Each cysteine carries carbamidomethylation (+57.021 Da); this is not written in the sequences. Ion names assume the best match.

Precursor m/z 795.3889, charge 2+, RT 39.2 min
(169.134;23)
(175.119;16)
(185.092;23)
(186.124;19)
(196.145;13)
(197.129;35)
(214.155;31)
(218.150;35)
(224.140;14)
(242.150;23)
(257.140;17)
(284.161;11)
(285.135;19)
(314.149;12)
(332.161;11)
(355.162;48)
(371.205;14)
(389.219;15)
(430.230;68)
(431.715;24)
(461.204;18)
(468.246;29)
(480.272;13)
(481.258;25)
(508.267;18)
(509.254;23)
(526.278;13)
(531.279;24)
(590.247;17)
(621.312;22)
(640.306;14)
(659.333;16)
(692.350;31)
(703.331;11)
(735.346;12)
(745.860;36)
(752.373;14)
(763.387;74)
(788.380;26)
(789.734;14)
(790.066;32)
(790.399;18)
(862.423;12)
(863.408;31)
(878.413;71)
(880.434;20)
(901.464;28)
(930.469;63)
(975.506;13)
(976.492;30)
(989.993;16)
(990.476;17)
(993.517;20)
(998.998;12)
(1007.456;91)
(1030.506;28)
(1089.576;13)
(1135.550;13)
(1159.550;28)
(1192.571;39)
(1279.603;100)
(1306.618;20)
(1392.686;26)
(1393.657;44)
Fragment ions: 218.150 [y2]; 430.230 [y4]; 531.279 [y5]; 659.333 [y6]; 788.380 [y7]; 901.464 [y8]; 1030.506 [y9]; 1159.550 [y10]; 1306.618 [y11]; 1393.657 [y12]; 745.860 [y13²⁺]; 197.129 [b2]; 284.161 [b3]; 169.134 [a2]; 314.149 [internal PSF-H2O]; 332.161 [internal PSF]; 461.204 [internal PSFE]; 590.247 [internal PSFEE]; 703.331 [internal PSFEEL]
Peptide: VPSFEELEQTPDAK (99%)
Molecular formula: C70H108N16O26
Calculated mass: 1588.7621 Da
Error: +0.7 ppm
Matched intensity: 29%
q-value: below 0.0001
Measured neutral mass: 1588.763 Da
Residues the ladder does not order: P11-D12, A13-K14

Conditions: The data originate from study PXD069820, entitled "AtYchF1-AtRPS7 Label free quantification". Origin (species): Arabidopsis thaliana. Recorded for this sample: material: whole seedlings; time: 11 days old. The proteins were cleaved with trypsin. How were the spectra acquired? On Orbitrap Fusion Lumos, using HCD.